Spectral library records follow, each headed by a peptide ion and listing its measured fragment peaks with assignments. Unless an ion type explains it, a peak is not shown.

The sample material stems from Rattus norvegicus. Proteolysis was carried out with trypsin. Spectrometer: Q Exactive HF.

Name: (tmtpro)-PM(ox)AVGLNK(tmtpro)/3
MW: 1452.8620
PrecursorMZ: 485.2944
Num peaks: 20
143.118 22 internal AV-28
171.113 5 internal AV
228.134 2 internal LN
305.214 38 tag ion
451.320 61 y1
548.336 12 y2-17
549.303 100 b2
556.343 14 b3-64
565.363 59 y2
592.345 15 a3
620.340 92 b3
655.410 7 b4-64
678.448 8 y3
691.413 8 a4
712.431 18 b5-64
717.458 2 y4-18
718.443 5 y4-17
719.407 14 b4
735.469 43 y4
776.429 45 b5
ID confidence: 95%

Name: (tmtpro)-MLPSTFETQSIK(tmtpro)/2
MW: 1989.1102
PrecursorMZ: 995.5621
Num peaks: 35
305.214 17 tag ion
408.260 16 a1
436.255 100 b1
451.320 53 y1
521.344 15 a2
549.339 99 b2
562.251 6 internal PSTFE
564.404 16 y2
651.436 34 y3
733.424 10 b4
762.469 5 y4-17
777.937 3 y11^2
779.495 15 y4
806.477 3 a5
816.461 6 b5-18
834.472 12 b5
880.542 24 y5
963.538 3 b6-18
981.540 11 b6
1009.584 15 y6
1110.584 22 b7
1156.653 13 y7
1211.628 17 b8
1257.703 10 y8
1311.696 3 a9
1321.678 3 b9-18
1339.690 14 b9
1344.733 7 y9
1408.711 10 b10-18
1423.775 8 y10-18
1426.721 15 b10
1441.787 81 y10
1521.798 9 b11-18
1539.806 10 b11
1554.870 18 y11
ID confidence: 99%

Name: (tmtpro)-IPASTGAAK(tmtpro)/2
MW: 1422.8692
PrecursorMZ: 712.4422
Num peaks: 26
141.102 1 internal PA-28
169.097 2 internal PA
256.129 1 internal PAS
305.214 24 tag ion
390.304 35 a1
418.298 77 b1
451.320 18 y1
485.235 2 internal PASTGA
515.351 1 b2
522.357 11 y2
558.394 1 a3
586.388 5 b3
593.394 5 y3
650.416 12 y4
673.421 2 b4
703.436 1 precursor-18^2
751.463 9 y5
774.469 2 b5
831.494 2 b6
838.495 13 y6
902.526 4 b7
909.532 5 y7
973.564 4 b8
988.574 5 y8-18
1006.585 100 y8
1423.882 50 precursor
ID confidence: 99%